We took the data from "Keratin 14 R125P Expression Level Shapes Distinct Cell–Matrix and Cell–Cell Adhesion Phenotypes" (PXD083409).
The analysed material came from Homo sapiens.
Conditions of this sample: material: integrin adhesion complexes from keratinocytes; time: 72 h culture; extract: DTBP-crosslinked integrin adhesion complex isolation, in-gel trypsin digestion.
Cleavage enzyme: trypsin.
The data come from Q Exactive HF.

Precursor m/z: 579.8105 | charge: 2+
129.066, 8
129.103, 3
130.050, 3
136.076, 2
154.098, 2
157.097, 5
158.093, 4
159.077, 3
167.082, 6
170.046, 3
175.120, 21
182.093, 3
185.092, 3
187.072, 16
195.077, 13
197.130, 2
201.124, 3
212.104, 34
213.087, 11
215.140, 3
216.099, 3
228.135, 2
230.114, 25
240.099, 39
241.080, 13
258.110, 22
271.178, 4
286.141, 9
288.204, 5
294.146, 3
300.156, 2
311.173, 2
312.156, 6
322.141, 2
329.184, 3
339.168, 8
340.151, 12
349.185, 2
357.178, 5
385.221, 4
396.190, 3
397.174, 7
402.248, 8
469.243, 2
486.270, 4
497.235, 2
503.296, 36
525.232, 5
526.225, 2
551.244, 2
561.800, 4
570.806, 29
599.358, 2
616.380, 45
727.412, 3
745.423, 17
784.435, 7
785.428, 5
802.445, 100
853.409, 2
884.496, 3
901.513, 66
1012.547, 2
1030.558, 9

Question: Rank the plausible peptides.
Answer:
- QEVGEITNLR [secure]

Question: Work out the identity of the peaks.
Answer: 802.445 y7; 901.513 y8; 616.380 y5; 240.099 b2-H2O; 503.296 y4; 570.806 precursor-H2O++; 230.114 a2; 258.110 b2; 175.120 y1; 745.423 y6; 187.072 int. GE; 241.080 b2-NH3; 340.151 b3-NH3; 1030.558 y9; 286.141 int. EVG; 402.248 y3; 339.168 b3-H2O; 397.174 b4-NH3; 784.435 y7-H2O; 288.204 y2; 357.178 b3; 157.097 int. VG; 525.232 b5-H2O; 385.221 y3-NH3; 271.178 y2-NH3; 158.093 y1-NH3; 486.270 y4-NH3; 216.099 int. TN; 159.077 int. GE-CO; 727.412 y6-H2O; 329.184 a3; 215.140 int. IT; 396.190 b4-H2O; 129.103 int. VG-CO; 853.409 b8-H2O; 197.130 int. IT-H2O; 300.156 int. GEI; 1012.547 y9-H2O; 599.358 y5-NH3; 228.135 int. NL